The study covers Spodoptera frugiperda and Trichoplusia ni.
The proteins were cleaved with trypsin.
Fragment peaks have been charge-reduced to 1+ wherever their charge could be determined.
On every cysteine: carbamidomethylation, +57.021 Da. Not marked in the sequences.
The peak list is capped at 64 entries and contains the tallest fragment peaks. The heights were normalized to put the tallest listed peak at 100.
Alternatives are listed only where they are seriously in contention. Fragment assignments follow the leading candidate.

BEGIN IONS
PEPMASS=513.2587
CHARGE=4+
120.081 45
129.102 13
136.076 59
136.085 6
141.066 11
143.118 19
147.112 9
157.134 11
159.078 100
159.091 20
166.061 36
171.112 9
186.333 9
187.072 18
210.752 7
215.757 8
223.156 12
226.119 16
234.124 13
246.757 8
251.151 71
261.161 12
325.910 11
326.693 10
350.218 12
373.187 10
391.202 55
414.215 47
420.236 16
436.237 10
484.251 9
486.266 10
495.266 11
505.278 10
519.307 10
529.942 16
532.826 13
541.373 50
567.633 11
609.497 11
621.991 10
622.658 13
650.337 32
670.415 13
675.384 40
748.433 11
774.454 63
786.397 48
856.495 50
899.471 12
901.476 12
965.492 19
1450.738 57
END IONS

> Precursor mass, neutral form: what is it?
With 1.00728 as the proton mass, (m/z − 1.00728) × 4 = 2049.006 Da.

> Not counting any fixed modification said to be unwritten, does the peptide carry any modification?
Yes. To report: oxidation on M16.

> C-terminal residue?
The residue is lysine (K).

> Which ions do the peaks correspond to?
ion	m/z
y1 +K	147.112
y3 +PM[+15.9949]	391.202
y5 +MK	650.337
y8 +TDV	965.492
y12	1450.738
y12+++	484.251
y13+++ +H	529.942
y14+++ +I	567.633
y15+++ +Y	621.991
b2 +DA	187.072
y1-H2O	129.102
y8-CH4SO	901.476
a2	159.078
internal PQF	373.187
internal YIH	414.215
imm F	120.081
imm Y	136.076

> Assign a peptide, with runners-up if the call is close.
DAYIHPQFITDVMKPM[+15.9949]K, 98%

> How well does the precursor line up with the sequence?
The calculated value is m/z 513.2589, and the resulting error is -0.3 ppm.